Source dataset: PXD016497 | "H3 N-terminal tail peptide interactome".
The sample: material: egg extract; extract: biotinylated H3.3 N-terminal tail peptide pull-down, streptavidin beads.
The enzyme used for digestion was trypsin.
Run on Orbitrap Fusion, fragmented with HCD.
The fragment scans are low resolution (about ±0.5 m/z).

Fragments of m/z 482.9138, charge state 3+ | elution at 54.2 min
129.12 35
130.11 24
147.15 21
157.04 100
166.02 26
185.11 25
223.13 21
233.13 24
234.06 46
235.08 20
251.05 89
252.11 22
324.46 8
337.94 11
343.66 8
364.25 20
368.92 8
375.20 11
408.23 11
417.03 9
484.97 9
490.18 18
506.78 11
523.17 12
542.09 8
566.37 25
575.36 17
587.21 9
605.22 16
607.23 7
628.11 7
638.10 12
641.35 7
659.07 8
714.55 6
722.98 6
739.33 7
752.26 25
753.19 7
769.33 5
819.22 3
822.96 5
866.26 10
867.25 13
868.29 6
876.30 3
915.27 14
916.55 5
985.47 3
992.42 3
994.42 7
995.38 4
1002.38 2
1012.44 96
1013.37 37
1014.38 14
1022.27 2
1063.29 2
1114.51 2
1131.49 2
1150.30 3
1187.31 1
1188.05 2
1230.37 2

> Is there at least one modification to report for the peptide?
Modifications to report: none.

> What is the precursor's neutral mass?
First m/z − 1.00728, then × 3: 1445.720 Da.

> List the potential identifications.
* ALLHPYFDDLDK - 99%

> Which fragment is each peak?
ion	m/z
y1-H2O	129.12
y1	147.15
a2	157.04
b2	185.11
y3	375.20
y4	490.18
y8++	506.78
y9-H2O++	566.37
y9++	575.36
y5-H2O	587.21
y5	605.22
y6	752.26
y6 iso1	753.19
y7	915.27
y8-H2O	994.42
y8	1012.44
y8 iso1	1013.37

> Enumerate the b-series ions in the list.
b2.

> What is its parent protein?
Cyclin-dependent kinase 1-A (cdk1-a, P35567), residues 281 to 292.

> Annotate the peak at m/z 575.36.
m/z: 575.36 | Ion: y9++ | Description: the last 9 residues (HPYFDDLDK), charge 2+